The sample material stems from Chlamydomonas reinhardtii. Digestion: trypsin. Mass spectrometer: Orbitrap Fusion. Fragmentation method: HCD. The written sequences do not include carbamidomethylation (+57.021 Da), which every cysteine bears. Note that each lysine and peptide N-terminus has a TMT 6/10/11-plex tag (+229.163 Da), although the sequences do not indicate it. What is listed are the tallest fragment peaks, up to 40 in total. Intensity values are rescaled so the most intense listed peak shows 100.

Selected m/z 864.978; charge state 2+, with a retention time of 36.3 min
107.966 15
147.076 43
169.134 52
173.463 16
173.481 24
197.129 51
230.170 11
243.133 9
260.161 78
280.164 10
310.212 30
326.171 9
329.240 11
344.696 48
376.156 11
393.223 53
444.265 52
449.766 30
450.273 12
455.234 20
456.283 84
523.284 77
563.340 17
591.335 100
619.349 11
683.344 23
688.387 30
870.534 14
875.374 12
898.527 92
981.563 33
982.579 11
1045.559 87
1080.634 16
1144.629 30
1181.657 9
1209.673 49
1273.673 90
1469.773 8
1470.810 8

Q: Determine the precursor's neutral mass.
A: 1727.941 Da = 2 × (m/z − 1.00728).

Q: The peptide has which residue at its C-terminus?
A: Glutamine (Q).

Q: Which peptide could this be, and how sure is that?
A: VDFPPLM[+15.9949]VEPVLQ, almost certain

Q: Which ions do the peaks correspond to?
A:
| m/z | ion |
|---|---|
| 147.08 | y1 |
| 260.16 | y2 |
| 456.28 | y4 |
| 329.24 | b1 |
| 444.27 | b2 |
| 591.34 | b3 |
| 688.39 | b4 |
| 898.53 | b6 |
| 1045.56 | b7 |
| 1144.63 | b8 |
| 1273.67 | b9 |
| 243.13 | y2-NH3 |
| 981.56 | b7-CH4SO |
| 1080.63 | b8-CH4SO |
| 1209.67 | b9-CH4SO |
| 563.34 | a3 |
| 870.53 | a6 |
| 169.13 | internal PV-CO |
| 197.13 | internal PV |
| 310.21 | internal PVL |
| 326.17 | internal VEP |
| 376.16 | internal M[+15.9949]VE |
| 455.23 | internal PPLM[+15.9949] |
| 683.34 | internal PPLM[+15.9949]VE |
| 230.17 | intact tag |